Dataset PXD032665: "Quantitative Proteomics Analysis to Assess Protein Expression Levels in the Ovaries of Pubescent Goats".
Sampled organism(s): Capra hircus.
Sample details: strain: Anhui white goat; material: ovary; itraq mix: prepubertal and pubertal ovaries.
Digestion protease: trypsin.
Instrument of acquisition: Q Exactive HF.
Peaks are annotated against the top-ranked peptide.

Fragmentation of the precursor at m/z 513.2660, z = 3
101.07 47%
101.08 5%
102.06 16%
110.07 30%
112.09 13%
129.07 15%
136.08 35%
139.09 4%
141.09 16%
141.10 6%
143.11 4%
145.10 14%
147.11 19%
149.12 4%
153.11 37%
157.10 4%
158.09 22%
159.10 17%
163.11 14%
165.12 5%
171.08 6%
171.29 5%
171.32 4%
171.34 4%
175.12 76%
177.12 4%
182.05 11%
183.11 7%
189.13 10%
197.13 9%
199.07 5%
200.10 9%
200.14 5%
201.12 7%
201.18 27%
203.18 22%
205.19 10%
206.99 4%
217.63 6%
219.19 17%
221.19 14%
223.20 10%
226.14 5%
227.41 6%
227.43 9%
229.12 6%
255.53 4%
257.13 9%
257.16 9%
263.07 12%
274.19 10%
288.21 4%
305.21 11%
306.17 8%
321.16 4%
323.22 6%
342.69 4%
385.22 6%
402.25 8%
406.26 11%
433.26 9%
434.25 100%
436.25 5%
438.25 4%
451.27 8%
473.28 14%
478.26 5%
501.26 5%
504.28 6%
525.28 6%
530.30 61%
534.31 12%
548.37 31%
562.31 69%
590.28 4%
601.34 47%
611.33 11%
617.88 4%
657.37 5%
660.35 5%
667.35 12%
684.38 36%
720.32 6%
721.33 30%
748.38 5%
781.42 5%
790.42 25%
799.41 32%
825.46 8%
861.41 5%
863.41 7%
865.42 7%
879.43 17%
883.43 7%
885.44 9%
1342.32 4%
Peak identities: 434.25 is b1 | 175.12 is y1 | 562.31 is b2 | 530.30 is y5 | 601.34 is y6 | 101.07 is imm(Q) | 684.38 is y7-64 | 799.41 is y8-64 | 790.42 is b4 | 158.09 is y1-17 | 102.06 is imm(E) | 473.28 is y4 | 112.09 is imm(R-17) | 534.31 is a2 | 406.26 is a1 | 274.19 is y2 | 200.10 is int AGA | 257.13 is int GAQ | 257.16 is y2-17 | 402.25 is y3 | 863.41 is y8 | 385.22 is y3-17 | 748.38 is y7
Candidate: (+304.21)-EQLDM(+15.99)AGAQVR
Certainty: near certain, 99%
Close rivals: none close
Modifications: an iTRAQ 8-plex tag on the N-terminus and oxidation on M5 | Calculated mass: 1536.7873 Da | Precursor mass error: -7.2 ppm | Matched intensity: 47% | Bond coverage: 10 of 10 | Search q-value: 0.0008 | Source protein: Dynactin subunit 1 (DCTN1, A0A8C2REF9) | Location: 487-497 | Taxon: Capra hircus | Residues whose order the peaks leave open: none